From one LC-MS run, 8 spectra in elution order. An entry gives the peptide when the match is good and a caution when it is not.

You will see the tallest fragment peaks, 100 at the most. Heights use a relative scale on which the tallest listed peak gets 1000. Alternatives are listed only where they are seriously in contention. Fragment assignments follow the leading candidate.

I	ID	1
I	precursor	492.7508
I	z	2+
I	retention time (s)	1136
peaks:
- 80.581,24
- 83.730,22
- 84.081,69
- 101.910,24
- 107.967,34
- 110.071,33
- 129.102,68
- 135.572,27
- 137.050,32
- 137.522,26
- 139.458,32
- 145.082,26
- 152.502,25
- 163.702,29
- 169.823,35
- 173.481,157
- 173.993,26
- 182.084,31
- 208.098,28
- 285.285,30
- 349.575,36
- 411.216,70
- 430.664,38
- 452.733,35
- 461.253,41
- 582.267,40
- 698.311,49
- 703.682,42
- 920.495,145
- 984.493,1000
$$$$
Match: no confident match
Precursor neutral mass: 983.487 Da

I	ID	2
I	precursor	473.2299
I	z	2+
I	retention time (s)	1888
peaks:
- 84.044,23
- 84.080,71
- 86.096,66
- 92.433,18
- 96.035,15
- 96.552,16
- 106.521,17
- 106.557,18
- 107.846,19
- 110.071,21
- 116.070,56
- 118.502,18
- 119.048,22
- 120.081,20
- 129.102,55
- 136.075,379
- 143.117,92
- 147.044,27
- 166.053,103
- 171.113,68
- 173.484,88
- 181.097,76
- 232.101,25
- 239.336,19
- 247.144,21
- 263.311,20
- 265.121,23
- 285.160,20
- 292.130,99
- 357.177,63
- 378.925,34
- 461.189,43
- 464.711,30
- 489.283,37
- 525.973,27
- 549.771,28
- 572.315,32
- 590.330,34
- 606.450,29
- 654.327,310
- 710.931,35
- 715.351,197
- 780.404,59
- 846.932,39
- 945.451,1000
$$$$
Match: unidentified
Precursor neutral mass: 944.445 Da

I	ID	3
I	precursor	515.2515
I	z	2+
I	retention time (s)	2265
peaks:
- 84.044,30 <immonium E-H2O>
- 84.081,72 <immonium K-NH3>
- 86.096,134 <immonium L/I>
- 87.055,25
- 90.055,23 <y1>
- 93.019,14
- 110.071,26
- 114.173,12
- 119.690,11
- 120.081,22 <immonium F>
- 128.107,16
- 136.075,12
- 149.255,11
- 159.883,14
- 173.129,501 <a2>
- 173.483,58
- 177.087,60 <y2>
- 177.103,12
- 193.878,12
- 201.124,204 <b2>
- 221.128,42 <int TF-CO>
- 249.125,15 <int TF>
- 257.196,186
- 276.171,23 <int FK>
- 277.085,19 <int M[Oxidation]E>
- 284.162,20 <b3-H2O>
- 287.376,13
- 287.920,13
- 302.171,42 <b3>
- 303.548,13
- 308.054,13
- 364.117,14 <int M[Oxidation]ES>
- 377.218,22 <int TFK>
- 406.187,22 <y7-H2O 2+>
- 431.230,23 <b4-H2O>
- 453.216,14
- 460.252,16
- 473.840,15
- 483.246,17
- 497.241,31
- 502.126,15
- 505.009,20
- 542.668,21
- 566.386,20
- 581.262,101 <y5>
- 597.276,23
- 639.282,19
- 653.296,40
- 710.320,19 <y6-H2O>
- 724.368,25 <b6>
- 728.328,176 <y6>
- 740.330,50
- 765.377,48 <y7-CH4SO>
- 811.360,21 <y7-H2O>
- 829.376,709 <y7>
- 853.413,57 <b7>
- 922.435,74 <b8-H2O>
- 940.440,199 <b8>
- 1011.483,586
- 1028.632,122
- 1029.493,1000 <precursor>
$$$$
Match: SLTFKM[Oxidation]ESA (confidence 98%)
Chemical formula: C44H72N10O16S; Calculated monoisotopic mass: 1028.4848 Da; Intensity explained: 72%; Precursor neutral mass: 1028.488 Da; Residues the ladder does not order: S1-L2, K5-M6

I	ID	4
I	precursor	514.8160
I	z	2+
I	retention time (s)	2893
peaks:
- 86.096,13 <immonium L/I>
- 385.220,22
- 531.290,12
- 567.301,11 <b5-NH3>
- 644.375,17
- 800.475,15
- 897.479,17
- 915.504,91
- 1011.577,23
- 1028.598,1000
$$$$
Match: RVGDRIVTI (confidence 35%)
Precursor neutral mass: 1027.617 Da

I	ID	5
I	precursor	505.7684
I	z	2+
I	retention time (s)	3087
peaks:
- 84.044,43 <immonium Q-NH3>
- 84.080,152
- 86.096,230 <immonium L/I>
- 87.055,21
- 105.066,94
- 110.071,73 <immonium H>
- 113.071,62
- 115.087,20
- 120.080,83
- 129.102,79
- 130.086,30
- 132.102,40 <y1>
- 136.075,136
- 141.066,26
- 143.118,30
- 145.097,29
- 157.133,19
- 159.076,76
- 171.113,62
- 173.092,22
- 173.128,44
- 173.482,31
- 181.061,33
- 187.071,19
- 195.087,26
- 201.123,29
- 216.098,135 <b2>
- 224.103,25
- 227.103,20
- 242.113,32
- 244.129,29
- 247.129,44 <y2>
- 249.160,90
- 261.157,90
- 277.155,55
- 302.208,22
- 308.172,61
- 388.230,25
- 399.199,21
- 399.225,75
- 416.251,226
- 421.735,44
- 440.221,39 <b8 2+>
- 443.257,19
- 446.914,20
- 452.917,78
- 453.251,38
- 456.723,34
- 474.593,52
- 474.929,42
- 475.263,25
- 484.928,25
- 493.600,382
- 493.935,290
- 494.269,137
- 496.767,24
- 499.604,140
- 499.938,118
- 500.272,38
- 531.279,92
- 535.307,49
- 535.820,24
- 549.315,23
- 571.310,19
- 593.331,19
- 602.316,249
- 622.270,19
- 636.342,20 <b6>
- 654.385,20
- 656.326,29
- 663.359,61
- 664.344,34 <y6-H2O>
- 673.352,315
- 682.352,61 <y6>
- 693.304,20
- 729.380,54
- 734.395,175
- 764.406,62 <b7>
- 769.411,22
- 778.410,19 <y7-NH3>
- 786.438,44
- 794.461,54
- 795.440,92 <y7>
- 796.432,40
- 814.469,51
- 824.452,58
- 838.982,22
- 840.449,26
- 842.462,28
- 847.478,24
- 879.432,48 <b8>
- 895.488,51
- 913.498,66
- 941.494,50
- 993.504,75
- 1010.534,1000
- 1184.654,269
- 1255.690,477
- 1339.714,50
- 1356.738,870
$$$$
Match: SQIGHLQDL (confidence 65%)
Precursor neutral mass: 1009.522 Da

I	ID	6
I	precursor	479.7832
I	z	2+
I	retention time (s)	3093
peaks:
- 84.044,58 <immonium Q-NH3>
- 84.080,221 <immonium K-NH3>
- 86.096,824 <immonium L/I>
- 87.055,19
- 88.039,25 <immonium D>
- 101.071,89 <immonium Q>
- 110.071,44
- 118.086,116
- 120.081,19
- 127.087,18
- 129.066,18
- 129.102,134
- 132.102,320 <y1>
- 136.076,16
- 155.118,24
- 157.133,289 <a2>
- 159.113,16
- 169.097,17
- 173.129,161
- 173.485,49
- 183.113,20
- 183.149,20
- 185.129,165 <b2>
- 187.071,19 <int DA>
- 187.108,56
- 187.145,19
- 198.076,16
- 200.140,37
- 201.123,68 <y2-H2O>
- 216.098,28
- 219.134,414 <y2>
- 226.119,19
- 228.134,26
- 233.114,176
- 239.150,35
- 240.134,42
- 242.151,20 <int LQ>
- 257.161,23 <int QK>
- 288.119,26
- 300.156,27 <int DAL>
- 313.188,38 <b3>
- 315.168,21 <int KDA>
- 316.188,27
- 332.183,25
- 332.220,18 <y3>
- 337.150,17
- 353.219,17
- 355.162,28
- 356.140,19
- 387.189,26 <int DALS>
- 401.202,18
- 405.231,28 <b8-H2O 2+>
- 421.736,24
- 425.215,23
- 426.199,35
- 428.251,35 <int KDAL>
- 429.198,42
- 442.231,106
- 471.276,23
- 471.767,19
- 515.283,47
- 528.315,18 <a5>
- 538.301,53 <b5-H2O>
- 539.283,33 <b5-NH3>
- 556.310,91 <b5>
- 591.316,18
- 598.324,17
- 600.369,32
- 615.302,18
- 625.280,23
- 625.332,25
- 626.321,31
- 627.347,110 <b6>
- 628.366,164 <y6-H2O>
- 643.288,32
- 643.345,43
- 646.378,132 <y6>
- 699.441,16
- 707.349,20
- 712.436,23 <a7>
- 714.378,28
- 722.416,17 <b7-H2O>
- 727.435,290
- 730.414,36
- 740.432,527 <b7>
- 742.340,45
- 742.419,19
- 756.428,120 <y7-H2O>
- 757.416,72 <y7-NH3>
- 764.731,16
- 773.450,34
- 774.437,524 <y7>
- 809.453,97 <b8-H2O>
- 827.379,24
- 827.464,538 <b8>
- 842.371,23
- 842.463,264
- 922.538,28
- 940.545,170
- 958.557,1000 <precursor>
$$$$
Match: ALQKDALSI (confidence 90%)
Chemical formula: C42H75N11O14; Calculated monoisotopic mass: 957.5495 Da; Intensity explained: 68%; Precursor neutral mass: 957.552 Da; Residues the ladder does not order: A1-L2, K4-D5

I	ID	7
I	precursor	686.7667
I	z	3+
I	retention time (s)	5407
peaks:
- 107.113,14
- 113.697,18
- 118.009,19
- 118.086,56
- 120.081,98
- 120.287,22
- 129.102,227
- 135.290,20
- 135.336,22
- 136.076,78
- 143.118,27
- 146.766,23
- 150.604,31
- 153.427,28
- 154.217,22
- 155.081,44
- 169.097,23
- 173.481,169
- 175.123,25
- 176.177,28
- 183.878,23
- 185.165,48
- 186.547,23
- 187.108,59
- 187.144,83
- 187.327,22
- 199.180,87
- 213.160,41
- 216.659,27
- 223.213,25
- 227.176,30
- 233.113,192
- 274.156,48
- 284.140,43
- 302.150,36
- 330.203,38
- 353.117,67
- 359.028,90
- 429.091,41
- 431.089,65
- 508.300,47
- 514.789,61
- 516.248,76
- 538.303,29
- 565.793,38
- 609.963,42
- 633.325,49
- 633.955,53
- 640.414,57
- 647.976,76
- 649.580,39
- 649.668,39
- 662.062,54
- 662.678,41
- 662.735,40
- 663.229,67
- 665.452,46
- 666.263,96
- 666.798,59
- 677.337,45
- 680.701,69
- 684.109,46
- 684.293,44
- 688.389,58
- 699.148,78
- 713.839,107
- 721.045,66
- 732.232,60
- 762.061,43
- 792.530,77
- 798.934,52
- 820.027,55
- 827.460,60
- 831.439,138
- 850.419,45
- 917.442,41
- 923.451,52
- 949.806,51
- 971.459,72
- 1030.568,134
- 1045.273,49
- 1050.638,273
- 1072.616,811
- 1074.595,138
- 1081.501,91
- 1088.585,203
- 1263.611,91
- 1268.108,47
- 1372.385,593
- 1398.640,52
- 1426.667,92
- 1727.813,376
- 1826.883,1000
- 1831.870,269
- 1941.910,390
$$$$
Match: no confident match
Precursor neutral mass: 2057.278 Da

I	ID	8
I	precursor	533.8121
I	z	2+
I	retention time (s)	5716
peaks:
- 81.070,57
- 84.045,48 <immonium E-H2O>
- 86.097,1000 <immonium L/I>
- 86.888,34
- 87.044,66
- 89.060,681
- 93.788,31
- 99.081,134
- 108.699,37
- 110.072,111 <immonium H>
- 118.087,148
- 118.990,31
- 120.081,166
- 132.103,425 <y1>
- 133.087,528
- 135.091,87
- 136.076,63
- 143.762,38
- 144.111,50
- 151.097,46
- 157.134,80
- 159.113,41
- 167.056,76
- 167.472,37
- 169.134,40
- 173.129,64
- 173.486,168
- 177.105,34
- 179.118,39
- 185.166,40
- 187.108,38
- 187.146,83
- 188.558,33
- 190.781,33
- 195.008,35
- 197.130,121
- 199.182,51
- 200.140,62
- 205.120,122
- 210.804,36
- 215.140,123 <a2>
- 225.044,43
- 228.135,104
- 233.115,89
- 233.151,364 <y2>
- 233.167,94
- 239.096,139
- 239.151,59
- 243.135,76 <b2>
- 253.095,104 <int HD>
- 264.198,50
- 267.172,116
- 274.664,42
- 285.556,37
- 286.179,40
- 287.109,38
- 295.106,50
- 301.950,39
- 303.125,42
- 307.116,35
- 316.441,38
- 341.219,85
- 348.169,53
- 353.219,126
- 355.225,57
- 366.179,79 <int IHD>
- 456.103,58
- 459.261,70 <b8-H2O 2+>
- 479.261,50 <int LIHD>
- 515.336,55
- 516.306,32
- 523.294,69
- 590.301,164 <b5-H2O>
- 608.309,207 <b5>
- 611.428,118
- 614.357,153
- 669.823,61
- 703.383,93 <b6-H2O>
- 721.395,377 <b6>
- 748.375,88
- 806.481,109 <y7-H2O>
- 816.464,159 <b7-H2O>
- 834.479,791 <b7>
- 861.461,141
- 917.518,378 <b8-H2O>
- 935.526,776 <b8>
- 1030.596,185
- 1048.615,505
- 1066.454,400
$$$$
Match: ELIHDLLTI (confidence 90%)
Chemical formula: C49H83N11O15; Calculated monoisotopic mass: 1065.6070 Da; Intensity explained: 45%; Precursor neutral mass: 1065.610 Da; Residues the ladder does not order: E1-L2, I3-D5

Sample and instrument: The sample was taken from Homo sapiens. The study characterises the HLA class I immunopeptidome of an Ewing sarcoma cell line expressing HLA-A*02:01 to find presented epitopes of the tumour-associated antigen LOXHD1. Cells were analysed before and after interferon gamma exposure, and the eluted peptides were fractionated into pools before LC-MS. Sample details: run type: fraction series; strain: SK-N-MC expressing HLA-A*02:01; material: cells; health: Ewing sarcoma; treatment: untreated; extract: HLA class I peptides (bb7.2 immunoprecipitation); fraction: 9. Sample preparation did not include digestion with a protease. The instrument used was Orbitrap Fusion.